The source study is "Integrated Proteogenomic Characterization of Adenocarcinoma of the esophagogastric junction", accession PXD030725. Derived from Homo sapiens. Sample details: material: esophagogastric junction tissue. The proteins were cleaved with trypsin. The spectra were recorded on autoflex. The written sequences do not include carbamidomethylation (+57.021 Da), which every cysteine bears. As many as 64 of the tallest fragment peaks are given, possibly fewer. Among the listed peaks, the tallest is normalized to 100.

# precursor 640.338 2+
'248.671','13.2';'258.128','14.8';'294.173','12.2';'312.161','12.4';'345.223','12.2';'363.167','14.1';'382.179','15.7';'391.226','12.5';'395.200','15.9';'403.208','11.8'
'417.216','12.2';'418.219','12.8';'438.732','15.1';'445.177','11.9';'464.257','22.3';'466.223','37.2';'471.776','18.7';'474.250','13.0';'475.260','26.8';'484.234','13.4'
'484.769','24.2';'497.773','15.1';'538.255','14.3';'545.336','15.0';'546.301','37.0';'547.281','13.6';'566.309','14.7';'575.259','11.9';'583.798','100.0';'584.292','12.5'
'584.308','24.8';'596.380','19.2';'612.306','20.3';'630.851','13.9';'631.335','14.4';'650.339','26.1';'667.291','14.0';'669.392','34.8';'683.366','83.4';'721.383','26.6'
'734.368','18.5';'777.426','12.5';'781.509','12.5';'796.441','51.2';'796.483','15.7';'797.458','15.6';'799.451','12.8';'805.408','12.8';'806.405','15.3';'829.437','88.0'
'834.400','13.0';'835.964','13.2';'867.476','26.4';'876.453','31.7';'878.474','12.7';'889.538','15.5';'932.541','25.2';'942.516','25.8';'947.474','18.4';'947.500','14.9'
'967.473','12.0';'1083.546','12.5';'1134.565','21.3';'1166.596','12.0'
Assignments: none made
Top hit: no confident match